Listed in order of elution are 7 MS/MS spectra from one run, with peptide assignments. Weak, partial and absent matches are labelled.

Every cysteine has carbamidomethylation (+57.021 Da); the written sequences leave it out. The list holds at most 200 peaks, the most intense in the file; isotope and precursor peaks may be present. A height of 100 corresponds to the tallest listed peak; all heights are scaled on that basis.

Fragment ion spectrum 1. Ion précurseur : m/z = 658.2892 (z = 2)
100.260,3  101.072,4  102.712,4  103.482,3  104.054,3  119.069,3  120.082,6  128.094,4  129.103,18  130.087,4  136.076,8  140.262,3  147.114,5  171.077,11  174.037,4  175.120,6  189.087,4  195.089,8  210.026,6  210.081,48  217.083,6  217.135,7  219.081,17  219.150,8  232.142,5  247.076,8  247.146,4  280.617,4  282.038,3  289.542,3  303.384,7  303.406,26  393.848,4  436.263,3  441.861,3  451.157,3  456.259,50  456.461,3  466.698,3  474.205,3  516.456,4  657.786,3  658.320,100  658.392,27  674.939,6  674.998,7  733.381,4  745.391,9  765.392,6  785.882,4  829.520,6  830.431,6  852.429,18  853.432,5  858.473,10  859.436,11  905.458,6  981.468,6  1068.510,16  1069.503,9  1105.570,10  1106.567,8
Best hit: DMSESEEFKGR at M+1 - 99%
Bonds covered: 6 of 10
Fragment annotation: 852.429 = y7, 219.081 = a2, 1068.510 = y9, 247.076 = b2, 175.120 = y1, 120.082 = immonium F, 981.468 = y8, 765.392 = y6, 232.142 = y2, 853.432 = y7 M+1, 104.054 = immonium M, 657.786 = precursor^2

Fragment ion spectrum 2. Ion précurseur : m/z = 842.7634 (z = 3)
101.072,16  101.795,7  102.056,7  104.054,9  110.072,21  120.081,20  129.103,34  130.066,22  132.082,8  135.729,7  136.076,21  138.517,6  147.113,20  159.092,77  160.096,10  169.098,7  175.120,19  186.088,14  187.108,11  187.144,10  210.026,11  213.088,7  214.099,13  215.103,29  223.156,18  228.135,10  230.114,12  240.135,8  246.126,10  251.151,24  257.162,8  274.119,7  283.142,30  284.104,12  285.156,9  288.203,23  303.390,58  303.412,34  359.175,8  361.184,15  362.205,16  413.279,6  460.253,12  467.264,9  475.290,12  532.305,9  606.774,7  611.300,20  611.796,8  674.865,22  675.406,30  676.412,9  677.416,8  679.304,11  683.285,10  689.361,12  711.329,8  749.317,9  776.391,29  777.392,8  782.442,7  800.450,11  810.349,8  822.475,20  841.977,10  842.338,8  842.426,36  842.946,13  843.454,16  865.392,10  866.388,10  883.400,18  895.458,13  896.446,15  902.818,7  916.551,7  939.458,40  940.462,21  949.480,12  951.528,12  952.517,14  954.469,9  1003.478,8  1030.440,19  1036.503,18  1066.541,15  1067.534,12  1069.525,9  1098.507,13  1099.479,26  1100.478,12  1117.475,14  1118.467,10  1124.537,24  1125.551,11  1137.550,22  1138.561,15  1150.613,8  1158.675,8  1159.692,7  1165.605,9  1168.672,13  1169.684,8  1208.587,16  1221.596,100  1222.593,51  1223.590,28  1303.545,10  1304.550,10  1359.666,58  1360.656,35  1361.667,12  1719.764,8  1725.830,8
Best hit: HLHANKVPFCLATSSGADMVELK at M+1 - 90%
Bonds covered: 8 of 22
Fragment annotation: 842.426 = precursor^3, 129.103 = y1-H2O, 251.151 = b2, 1124.537 = b21-H2O^2, 1137.550 = y11, 110.072 = immonium H, 147.113 = y1, 120.081 = immonium F, 1036.503 = y10, 223.156 = a2, 1208.587 = y12, 1138.561 = y11 M+1, 896.446 = b17^2, 949.480 = y9, 800.450 = b7, 104.054 = immonium M, 1725.830 = y16, 359.175 = y6-NH3^2, 102.056 = immonium E, 782.442 = b7-H2O

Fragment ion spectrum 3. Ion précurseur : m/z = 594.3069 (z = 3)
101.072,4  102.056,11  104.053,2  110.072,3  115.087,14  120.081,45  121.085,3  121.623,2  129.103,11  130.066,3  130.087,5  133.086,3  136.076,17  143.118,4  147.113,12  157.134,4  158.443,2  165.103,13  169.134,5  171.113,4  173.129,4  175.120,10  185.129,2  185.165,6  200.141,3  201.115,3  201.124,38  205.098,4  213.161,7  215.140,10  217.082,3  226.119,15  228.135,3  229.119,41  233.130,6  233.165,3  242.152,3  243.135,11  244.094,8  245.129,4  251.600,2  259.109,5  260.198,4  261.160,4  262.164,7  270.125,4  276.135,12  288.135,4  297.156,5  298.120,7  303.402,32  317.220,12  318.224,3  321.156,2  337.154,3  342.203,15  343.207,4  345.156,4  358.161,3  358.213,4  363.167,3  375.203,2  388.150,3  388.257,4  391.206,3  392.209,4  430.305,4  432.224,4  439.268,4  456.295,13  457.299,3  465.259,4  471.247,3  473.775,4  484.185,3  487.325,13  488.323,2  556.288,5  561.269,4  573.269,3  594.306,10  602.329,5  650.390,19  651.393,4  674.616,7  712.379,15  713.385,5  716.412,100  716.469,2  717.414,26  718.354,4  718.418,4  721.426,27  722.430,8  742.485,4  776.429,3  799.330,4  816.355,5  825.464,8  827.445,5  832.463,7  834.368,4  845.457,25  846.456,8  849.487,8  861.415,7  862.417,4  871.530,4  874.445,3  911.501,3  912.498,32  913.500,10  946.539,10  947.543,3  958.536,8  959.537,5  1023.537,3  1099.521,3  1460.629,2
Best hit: FGLNEGSEPQAYGIGLK at M+1 - 99%
Bonds covered: 12 of 16
Fragment annotation: 120.081 = immonium F, 721.426 = y7, 650.390 = y6, 136.076 = immonium Y, 487.325 = y5, 147.113 = y1, 317.220 = y3, 129.103 = y1-H2O, 102.056 = immonium E, 946.539 = y9, 722.430 = y7 M+1, 849.487 = y8, 832.463 = y8-NH3, 130.087 = y1-NH3, 297.156 = int. PQA, 816.355 = b8-H2O, 101.072 = immonium Q, 430.305 = y4, 465.259 = y9-NH3^2, 432.224 = b4, 651.393 = y6 M+1, 834.368 = b8, 205.098 = b2, 260.198 = y2, 473.775 = y9^2, 561.269 = b5, 228.135 = int. GIG, 363.167 = int. QAY, 121.085 = immonium F M+1, 947.543 = y9 M+1, 318.224 = y3 M+1, 388.150 = int. NEGS

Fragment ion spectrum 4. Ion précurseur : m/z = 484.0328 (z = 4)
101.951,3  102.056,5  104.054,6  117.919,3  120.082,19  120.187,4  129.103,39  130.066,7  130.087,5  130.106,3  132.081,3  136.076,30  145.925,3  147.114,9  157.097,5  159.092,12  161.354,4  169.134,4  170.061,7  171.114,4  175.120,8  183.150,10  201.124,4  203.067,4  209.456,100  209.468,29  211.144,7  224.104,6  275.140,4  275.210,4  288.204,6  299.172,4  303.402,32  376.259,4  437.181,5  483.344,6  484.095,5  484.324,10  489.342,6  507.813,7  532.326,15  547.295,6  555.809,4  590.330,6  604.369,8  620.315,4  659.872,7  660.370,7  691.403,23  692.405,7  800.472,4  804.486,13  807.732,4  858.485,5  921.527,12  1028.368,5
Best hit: NGGVGQLKYPLLSDLTKK at M+2 - 80%; N(deam)GGVGQLKYPLLSDLTKK at M+1 - 10%
The 1 Da shift has two readings: isotope or deamidation.
Fragment annotation for the first candidate: 129.103 = y1-H2O, 136.076 = immonium Y, 691.403 = y6, 804.486 = y7, 147.114 = y1, 604.369 = y5, 507.813 = y9^2, 692.405 = y6 M+1, 489.342 = y4, 130.087 = y1-NH3, 376.259 = y3, 299.172 = int. GQL, 275.210 = y2, 555.809 = b11-NH3^2, 130.106 = y1-H2O M+1

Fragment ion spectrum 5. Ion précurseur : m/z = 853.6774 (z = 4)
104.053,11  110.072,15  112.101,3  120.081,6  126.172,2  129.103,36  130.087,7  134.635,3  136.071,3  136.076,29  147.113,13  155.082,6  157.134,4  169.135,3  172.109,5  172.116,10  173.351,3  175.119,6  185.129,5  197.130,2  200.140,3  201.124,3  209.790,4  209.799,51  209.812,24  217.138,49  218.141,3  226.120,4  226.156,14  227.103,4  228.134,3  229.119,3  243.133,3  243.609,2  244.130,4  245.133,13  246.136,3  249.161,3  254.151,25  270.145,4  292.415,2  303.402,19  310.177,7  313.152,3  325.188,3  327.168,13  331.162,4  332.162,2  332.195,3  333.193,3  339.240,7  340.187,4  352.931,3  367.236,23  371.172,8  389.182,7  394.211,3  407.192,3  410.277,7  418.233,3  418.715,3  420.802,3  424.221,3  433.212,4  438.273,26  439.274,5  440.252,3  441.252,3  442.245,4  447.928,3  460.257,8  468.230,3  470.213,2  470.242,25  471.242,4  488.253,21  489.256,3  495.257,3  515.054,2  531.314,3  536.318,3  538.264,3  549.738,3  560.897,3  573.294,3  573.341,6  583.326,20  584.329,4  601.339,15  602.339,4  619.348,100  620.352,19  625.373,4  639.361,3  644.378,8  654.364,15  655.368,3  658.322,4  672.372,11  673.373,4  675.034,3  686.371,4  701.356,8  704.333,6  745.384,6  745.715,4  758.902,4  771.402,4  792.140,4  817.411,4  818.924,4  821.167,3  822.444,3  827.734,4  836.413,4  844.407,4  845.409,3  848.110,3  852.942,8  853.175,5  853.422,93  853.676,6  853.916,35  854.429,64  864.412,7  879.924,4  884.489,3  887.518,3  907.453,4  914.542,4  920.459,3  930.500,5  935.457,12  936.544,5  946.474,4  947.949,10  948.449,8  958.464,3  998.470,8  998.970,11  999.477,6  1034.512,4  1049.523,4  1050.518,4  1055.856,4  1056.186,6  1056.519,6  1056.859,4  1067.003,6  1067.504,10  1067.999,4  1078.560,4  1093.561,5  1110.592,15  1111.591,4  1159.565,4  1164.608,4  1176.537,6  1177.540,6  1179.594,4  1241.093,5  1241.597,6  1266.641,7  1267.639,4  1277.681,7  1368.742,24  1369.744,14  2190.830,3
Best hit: MLSDKEIIYALHTHNVRPDSMGSYLNNYK at M+2 - 90%; MLSDKEIIYALHTHN(deam)VRPDSMGSYLNNYK at M+1 - 10%
The 1 Da shift has two readings: isotope or deamidation.
Bonds covered: 16 of 28
Fragment annotation for the first candidate: 853.422 = precursor^4 M+1, 217.138 = a2, 129.103 = y1-H2O, 136.076 = immonium Y, 110.072 = immonium H, 147.113 = y1, 245.133 = b2, 104.053 = immonium M, 998.970 = y17^2 M+1, 947.949 = y16^2, 1067.504 = y18^2 M+1, 948.449 = y16^2 M+1, 998.470 = y17^2, 310.177 = y2, 1277.681 = b11, 130.087 = y1-NH3, 1177.540 = y10 M+1, 1056.519 = y27^3 M+2, 1067.003 = y18^2, 853.676 = precursor^4 M+2, 704.333 = b6, 999.477 = y17^2 M+2, 1176.537 = y10, 745.384 = b19^3, 1056.186 = y27^3 M+1, 853.175 = precursor^4, 930.500 = b8, 1093.561 = b9, 1056.859 = y27^3 M+3, 745.715 = b19^3 M+1, 1164.608 = b10, 817.411 = b7, 792.140 = y27^4, 1055.856 = y27^3, 1067.999 = y18^2 M+2, 331.162 = int. SDK, 920.459 = b24^3, 958.464 = y8, 489.256 = int. LHTH, 407.192 = y3-NH3, 218.141 = a2 M+1, 424.221 = y3, 313.152 = int. SDK-H2O, 538.264 = y4, 246.136 = b2 M+1

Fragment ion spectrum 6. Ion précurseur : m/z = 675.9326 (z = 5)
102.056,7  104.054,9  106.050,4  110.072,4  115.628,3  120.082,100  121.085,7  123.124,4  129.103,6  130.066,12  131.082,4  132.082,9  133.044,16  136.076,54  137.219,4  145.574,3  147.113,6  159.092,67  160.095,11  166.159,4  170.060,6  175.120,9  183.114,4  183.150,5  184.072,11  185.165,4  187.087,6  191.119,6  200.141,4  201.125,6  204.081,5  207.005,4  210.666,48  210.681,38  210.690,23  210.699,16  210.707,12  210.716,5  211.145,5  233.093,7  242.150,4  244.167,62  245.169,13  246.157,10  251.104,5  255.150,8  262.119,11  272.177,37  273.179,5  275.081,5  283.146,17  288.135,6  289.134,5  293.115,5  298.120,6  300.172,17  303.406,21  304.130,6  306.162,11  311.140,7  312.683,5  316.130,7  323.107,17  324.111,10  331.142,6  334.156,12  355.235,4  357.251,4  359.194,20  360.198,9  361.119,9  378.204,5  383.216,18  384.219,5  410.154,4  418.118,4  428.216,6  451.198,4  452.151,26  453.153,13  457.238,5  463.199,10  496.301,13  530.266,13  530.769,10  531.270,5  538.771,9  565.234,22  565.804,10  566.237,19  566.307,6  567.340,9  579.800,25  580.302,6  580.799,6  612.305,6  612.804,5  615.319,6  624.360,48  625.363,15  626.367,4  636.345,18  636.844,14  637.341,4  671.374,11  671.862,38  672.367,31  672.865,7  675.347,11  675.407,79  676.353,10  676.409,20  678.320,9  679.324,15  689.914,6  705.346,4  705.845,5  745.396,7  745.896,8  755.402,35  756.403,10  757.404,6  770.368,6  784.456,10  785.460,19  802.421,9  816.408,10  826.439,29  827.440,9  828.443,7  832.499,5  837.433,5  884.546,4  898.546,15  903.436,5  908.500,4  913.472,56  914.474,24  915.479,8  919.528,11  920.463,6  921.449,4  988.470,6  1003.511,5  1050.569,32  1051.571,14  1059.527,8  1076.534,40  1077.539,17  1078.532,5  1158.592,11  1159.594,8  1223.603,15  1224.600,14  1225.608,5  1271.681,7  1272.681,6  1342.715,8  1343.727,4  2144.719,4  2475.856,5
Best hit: LGLEEHHSVGVLAFNCAEWFYSAMGAIHAR at M+3 - 99%
Bonds covered: 20 of 29
Fragment annotation: 120.082 = immonium F, 159.092 = immonium W, 913.472 = y9, 136.076 = immonium Y, 624.360 = y6, 1076.534 = y10, 671.862 = b13^2, 755.402 = y7, 672.367 = b13^2 M+1, 826.439 = y8, 579.800 = b11^2, 914.474 = y9 M+1, 636.345 = b12^2, 383.216 = y3, 1077.539 = y10 M+1, 283.146 = int. FY-CO, 133.044 = immonium C(cam), 625.363 = y6 M+1, 1223.603 = y11, 636.844 = b12^2 M+1, 1224.600 = y11 M+1, 496.301 = y4, 530.266 = b10^2, 334.156 = int. WF, 262.119 = int. FN, 160.095 = immonium W M+1, 306.162 = int. WF-CO, 1158.592 = b11, 246.157 = y2, 530.769 = b10^2 M+1, 756.403 = y7 M+1, 463.199 = int. EWF, 816.408 = b7, 104.054 = immonium M, 567.340 = y5, 175.120 = y1, 827.440 = y8 M+1, 538.771 = y10^2, 361.119 = int. CAE, 802.421 = b15^2, 915.479 = y9 M+2, 745.896 = b14^2 M+1, 1342.715 = b13, 1059.527 = b10, 1159.594 = b11 M+1, 1271.681 = b12, 745.396 = b14^2, 311.140 = int. FY, 316.130 = int. EW, 672.865 = b13^2 M+2, 121.085 = immonium F M+1, 102.056 = immonium E, 828.443 = y8 M+2, 233.093 = int. YS-H2O, 612.305 = y11^2, 757.404 = y7 M+2, 580.302 = b11^2 M+1, 288.135 = int. EW-CO, 580.799 = b11^2 M+2, 1272.681 = b12 M+1, 298.120 = int. EW-H2O, 903.436 = b8, 705.845 = y12^2 M+1, 531.270 = b10^2 M+2, 612.804 = y11^2 M+1, 1225.608 = y11 M+2, 384.219 = y3 M+1, 275.081 = int. NC, 251.104 = int. YS, 378.204 = y7^2, 457.238 = y9^2, 312.683 = y6^2, 1343.727 = b13 M+1, 637.341 = b12^2 M+2, 626.367 = y6 M+2, 110.072 = immonium H, 242.150 = int. GAI, 705.346 = y12^2

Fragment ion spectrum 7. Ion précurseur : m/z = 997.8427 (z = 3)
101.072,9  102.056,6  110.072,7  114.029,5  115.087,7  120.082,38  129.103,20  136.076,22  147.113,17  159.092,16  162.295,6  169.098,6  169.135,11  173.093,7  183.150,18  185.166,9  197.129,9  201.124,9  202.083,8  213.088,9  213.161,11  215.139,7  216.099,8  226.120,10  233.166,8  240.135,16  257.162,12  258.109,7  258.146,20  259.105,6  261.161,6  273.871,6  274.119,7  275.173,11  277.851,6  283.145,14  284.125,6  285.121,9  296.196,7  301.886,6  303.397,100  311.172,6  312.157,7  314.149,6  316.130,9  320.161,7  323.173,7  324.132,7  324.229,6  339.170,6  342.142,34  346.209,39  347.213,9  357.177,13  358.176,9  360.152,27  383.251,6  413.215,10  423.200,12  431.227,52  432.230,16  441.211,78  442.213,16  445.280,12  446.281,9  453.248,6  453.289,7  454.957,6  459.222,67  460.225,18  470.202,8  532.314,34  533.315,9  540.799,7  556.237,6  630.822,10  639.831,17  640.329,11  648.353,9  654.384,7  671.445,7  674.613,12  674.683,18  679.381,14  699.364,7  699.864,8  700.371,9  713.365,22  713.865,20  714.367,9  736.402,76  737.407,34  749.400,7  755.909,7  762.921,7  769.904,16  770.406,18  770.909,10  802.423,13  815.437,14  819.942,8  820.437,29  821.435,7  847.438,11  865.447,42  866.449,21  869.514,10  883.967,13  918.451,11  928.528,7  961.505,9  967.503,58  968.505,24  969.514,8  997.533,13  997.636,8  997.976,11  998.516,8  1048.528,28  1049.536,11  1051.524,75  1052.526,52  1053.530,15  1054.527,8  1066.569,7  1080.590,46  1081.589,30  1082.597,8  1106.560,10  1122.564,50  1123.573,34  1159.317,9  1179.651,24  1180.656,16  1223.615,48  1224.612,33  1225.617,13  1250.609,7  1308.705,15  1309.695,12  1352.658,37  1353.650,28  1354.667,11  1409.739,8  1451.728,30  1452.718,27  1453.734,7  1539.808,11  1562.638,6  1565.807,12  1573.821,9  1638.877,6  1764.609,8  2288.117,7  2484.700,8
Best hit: TGGSGVPDKHGITAFIVETAWEGFSVAQK at M+2 - 99%
Bonds covered: 19 of 28
Fragment annotation: 441.211 = b6-H2O, 736.402 = y7, 1051.524 = y9, 459.222 = b6, 1052.526 = y9 M+1, 431.227 = a6, 1122.564 = y10, 1223.615 = y11, 865.447 = y8, 346.209 = y3, 120.082 = immonium F, 1352.658 = y12, 342.142 = b5-H2O, 532.314 = y5, 737.407 = y7 M+1, 1123.573 = y10 M+1, 1224.612 = y11 M+1, 1451.728 = y13, 1353.650 = y12 M+1, 360.152 = b5, 713.365 = b15^2, 866.449 = y8 M+1, 713.865 = b15^2 M+1, 258.146 = y2-NH3, 129.103 = y1-H2O, 460.225 = b6 M+1, 770.406 = b16^2 M+1, 147.113 = y1, 639.831 = b14^2, 442.213 = b6-H2O M+1, 159.092 = immonium W, 769.904 = b16^2, 432.230 = a6 M+1, 1053.530 = y9 M+2, 679.381 = y6, 1225.617 = y11 M+2, 883.967 = b18^2, 257.162 = y2-H2O, 445.280 = y4, 847.438 = y8-H2O, 213.161 = int. IV, 918.451 = b10-H2O, 640.329 = b14^2 M+1, 169.135 = int. VP-CO, 275.173 = y2, 1106.560 = b12, 770.909 = b16^2 M+2, 630.822 = b14-H2O^2, 285.121 = b4-H2O, 961.505 = b20-NH3^2, 648.353 = int. PDKHGI, 185.166 = int. IV-CO, 347.213 = y3 M+1, 714.367 = b15^2 M+2, 197.129 = int. VP, 213.088 = int. PD, 533.315 = y5 M+1, 101.072 = immonium Q, 316.130 = int. WE, 216.099 = b3, 202.083 = int. GGS, 233.166 = int. FI-CO, 1054.527 = y9 M+3, 312.157 = int. VPD, 215.139 = int. IT, 110.072 = immonium H, 320.161 = int. TAF, 173.093 = int. TA, 261.161 = int. FI, 102.056 = immonium E, 259.105 = int. GGSG

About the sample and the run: This sample is of Drosophila melanogaster origin. The study maps mitochondrial protein methylation in Drosophila larvae using stable isotope labelling of amino acids in flies (methyl-SILAF) on holidic food. These runs appear to test whether folate species contribute methyl groups to proteins: larvae were fed heavy-labelled serine and total lysates were compared with a background run. enzyme=trypsin. Peptide fragmentation: HCD.